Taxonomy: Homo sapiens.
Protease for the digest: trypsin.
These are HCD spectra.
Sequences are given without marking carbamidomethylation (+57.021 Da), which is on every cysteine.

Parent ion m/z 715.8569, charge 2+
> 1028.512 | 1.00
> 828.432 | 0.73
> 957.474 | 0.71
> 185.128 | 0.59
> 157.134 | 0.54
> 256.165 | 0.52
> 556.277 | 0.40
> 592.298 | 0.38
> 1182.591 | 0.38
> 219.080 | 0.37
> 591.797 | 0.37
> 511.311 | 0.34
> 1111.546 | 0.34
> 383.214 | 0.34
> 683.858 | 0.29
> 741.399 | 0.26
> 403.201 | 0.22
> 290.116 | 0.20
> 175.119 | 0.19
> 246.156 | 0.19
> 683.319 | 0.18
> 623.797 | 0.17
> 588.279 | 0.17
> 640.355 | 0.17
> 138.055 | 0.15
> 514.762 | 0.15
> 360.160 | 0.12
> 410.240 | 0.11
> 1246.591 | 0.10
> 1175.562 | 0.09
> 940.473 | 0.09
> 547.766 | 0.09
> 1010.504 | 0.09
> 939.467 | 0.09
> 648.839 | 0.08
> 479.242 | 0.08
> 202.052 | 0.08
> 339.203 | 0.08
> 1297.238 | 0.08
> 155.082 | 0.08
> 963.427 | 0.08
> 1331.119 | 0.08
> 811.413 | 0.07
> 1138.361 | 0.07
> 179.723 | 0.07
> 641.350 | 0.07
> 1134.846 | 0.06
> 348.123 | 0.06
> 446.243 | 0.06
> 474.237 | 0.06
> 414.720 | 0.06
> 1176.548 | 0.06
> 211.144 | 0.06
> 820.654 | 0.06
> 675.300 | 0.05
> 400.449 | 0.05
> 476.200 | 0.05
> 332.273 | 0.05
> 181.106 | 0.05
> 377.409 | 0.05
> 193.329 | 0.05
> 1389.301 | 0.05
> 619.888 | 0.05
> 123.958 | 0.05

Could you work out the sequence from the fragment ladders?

The precursor at m/z 715.8569 with charge 2+ has a neutral mass of 1429.699 Da.

y ladder, read from the C-terminal end, beginning with water plus a proton (19.018):
y1 175.119: +156.101 = R
y2 246.156: +71.037 = A
y3 383.214: +137.058 = H
y4 511.311: +128.097 = K
y5 640.355: +129.044 = E
y6 741.399: +101.044 = T
y7 828.432: +87.033 = S
y8 957.474: +129.042 = E
y9 1028.512: +71.038 = A
y11 1246.591: +218.079 = perhaps A + M(+15.99), or M + S (order unknown)
End of the y ladder to MH+: 184.12 = perhaps A + L/I (order unknown)

Stepping through the b ions from the N-terminus, beginning from a proton (1.007):
b2 185.128: +184.121 = perhaps A + L/I (order unknown)
b3 256.165: +71.037 = A
b4 403.201: +147.036 = M(+15.99)
b5 474.237: +71.036 = A

The steps fix (184.121 Da)AM[Oxidation]AESTEKHAR, where a mass stands for residues that they leave open.

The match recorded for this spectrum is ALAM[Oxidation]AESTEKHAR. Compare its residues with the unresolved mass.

The gap of 184.121 is AL, calculated 184.121.
The peptide's calculated mass is 1429.698 Da.

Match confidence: 99%
Ion assignments: a2+ at 157.134 | y1+ at 175.119 | b2+ at 185.128 | int(AM[Oxidation]) at 219.080 | y2+ at 246.156 | b3+ at 256.165 | int(AM[Oxidation]A) at 290.116 | b4-CH4SO+ at 339.203 | int(M[Oxidation]AE) at 348.123 | y3+ at 383.214 | b4+ at 403.201 | b5-CH4SO+ at 410.240 | y7++ at 414.720 | a5+ at 446.243 | b5+ at 474.237 | y8++ at 479.242 | y4+ at 511.311 | y9++ at 514.762 | y10-CH4SO++ at 556.277 | y10++ at 588.279 | y11-CH4SO++ at 591.797 | y11-CH4SO++ isotope at 592.298 | y11++ at 623.797 | y5+ at 640.355 | precursor-CH4SO++ at 683.858 | y6+ at 741.399 | y7-NH3+ at 811.413 | y7+ at 828.432 | y8-H2O+ at 939.467 | y8-H2O+ isotope at 940.473 | y8+ at 957.474 | y9-H2O+ at 1010.504 | y9+ at 1028.512 | y10-CH4SO+ at 1111.546 | y11-CH4SO+ at 1182.591 | y11+ at 1246.591